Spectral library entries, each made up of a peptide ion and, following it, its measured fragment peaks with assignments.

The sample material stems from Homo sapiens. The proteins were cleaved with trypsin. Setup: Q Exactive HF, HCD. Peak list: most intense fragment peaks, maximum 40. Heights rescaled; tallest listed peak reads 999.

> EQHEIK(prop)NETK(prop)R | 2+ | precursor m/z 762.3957
110.072	560	immonium H
129.066	113	?
140.107	145	?
175.120	303	y1
240.099	99	b2-H2O
249.098	95	int. HE-H2O
267.109	276	int. HE
303.243	141	?
349.162	87	?
359.241	79	y2
362.183	69	?
377.158	321	b3-H2O
378.151	84	?
395.168	340	b3
460.289	209	y3
478.205	90	?
506.202	435	b4-H2O
524.211	275	b4
589.332	119	y4
615.836	69	?
619.285	159	b5-H2O
633.846	999	y9^2+
637.297	147	b5
669.319	94	?
688.872	92	y10-H2O^2+
689.364	113	y10-NH3^2+
698.413	71	?
703.374	520	y5
713.393	177	?
740.370	138	?
744.387	139	?
744.877	240	?
753.391	748	precursor-H2O^2+
803.405	72	b6-H2O
887.498	851	y6
1000.582	893	y7
1112.605	71	y8-NH3
1129.625	750	y8
1131.615	110	?
1266.689	328	y9
Chance of being right: 90%